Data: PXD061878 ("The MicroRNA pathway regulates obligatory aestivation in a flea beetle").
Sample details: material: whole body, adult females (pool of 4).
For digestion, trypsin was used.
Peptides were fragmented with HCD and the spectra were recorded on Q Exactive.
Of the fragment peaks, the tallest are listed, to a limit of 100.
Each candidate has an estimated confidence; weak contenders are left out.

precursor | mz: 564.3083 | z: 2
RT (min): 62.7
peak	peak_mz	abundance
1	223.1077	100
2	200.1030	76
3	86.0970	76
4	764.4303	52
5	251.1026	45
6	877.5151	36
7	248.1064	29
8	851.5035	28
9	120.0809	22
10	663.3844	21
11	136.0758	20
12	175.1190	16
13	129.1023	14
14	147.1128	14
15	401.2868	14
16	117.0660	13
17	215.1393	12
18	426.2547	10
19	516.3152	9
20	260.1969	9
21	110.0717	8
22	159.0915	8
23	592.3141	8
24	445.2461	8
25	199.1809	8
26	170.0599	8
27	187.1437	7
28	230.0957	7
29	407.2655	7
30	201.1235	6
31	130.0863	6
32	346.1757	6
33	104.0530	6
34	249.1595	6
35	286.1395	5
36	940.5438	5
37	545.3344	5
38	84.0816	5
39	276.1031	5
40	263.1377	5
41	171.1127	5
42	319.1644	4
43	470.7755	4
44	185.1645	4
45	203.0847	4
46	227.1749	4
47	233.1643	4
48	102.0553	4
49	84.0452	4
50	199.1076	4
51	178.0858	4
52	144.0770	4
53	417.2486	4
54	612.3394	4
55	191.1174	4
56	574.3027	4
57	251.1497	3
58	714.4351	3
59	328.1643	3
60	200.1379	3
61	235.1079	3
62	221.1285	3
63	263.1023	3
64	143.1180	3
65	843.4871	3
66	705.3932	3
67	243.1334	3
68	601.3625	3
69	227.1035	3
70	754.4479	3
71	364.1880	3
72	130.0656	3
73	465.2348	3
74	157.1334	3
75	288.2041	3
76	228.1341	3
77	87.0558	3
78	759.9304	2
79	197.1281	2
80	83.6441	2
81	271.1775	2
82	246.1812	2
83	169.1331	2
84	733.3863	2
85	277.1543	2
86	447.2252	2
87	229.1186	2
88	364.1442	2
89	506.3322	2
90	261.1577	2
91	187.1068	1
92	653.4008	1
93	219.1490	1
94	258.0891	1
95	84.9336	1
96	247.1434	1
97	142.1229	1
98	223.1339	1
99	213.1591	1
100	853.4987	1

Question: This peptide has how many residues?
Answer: 9 residues in total.

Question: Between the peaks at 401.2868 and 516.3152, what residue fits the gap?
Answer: Observed 115.0284, residue mass 115.0269, matched to aspartate (D).

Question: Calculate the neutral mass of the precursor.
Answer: By the relation M = (m/z − 1.00728) × 2, M is 1126.602 Da.

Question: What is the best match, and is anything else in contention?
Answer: SYITFDILR
Conf.: very strong

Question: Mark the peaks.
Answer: 86.0970 -> immonium L/I; 120.0809 -> immonium F; 136.0758 -> immonium Y; 175.1190 -> y(1); 187.1437 -> internal IT-CO; 197.1281 -> internal IT-H2O; 199.1809 -> internal IL-CO; 201.1235 -> internal DI-CO; 215.1393 -> internal IT; 223.1077 -> a(2); 227.1749 -> internal IL; 229.1186 -> internal DI; 235.1079 -> internal FD-CO; 249.1595 -> internal YI-CO; 251.1026 -> b(2); 263.1023 -> internal FD; 271.1775 -> y(2)-NH3; 277.1543 -> internal YI; 288.2041 -> y(2); 346.1757 -> b(3)-H2O; 364.1880 -> b(3); 401.2868 -> y(3); 447.2252 -> b(4)-H2O; 465.2348 -> b(4); 516.3152 -> y(4); 663.3844 -> y(5); 764.4303 -> y(6); 877.5151 -> y(7)

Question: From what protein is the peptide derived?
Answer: Cysteine--tRNA ligase, cytoplasmic (PSYICH_LOCUS14905, A0A9P0D4Q2), residues 61 to 69.

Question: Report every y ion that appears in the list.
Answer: y1, y2, y3, y4, y5, y6 and y7.

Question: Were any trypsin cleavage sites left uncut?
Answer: The peptide contains none.